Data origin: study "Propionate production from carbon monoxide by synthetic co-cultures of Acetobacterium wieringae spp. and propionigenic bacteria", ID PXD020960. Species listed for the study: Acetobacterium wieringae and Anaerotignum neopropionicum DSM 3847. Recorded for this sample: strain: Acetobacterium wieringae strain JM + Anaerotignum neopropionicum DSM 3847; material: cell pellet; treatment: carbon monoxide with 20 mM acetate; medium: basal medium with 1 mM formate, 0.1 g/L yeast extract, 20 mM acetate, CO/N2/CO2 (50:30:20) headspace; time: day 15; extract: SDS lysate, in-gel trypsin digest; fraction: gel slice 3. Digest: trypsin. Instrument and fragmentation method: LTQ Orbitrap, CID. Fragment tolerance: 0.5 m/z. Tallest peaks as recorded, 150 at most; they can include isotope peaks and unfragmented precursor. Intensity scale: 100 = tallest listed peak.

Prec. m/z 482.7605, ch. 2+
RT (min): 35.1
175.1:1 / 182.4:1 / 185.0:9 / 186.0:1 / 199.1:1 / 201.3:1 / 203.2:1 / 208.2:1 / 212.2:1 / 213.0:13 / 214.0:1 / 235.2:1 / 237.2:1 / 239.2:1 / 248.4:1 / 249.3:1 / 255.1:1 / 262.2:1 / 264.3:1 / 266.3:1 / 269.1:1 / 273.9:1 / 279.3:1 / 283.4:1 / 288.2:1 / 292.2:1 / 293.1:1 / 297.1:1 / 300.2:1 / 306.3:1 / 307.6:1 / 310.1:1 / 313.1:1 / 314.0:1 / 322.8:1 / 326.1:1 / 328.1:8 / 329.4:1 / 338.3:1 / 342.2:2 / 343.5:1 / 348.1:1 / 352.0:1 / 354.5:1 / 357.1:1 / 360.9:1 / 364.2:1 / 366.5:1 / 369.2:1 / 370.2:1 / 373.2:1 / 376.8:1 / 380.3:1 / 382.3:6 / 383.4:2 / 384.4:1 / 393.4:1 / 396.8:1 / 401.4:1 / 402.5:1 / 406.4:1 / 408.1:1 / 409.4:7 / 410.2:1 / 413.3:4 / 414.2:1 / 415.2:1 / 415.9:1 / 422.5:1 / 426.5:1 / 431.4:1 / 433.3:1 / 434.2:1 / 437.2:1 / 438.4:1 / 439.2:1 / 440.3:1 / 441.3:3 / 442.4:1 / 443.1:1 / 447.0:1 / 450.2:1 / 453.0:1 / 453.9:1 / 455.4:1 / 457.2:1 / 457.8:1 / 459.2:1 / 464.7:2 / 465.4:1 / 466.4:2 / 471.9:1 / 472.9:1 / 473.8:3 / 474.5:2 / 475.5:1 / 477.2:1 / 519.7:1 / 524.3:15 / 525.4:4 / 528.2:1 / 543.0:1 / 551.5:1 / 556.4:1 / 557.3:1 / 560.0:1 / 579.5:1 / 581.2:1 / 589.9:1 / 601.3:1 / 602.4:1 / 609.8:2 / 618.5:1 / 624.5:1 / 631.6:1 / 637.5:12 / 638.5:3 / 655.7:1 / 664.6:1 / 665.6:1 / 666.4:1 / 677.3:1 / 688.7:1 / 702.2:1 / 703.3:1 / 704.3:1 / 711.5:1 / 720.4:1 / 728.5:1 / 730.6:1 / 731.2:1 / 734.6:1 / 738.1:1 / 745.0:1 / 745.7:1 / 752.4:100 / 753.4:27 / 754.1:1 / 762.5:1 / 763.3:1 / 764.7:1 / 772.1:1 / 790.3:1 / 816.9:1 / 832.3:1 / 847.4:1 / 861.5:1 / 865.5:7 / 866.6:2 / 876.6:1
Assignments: a_2 = 185.0, b_2 = 213.0, b_3 = 328.1, y_3 = 409.4, y_3 13C = 410.2, a_4 = 413.3, b_4 = 441.3, b_4 13C = 442.4, precursor-H2O++ = 473.8, y_4 = 524.3, y_4 13C = 525.4, y_5 = 637.5, y_5 13C = 638.5, y_6 = 752.4, y_6 13C = 753.4, y_7 = 865.5, y_7 13C = 866.6
First choice: VLDLDFSR
Probability: 99%
Other contenders: none in contention
Formula: C43H69N11O14; Theoretical neutral mass: 963.5025 Da; Precursor error: +4.0 ppm; Matched intensity: 76%; From protein: ATPase family associated with various cellular activities (AAA) (CLNEO_26830, A0A136WBT8); Residues: 64-71; Residues whose order the peaks leave open: F6-R8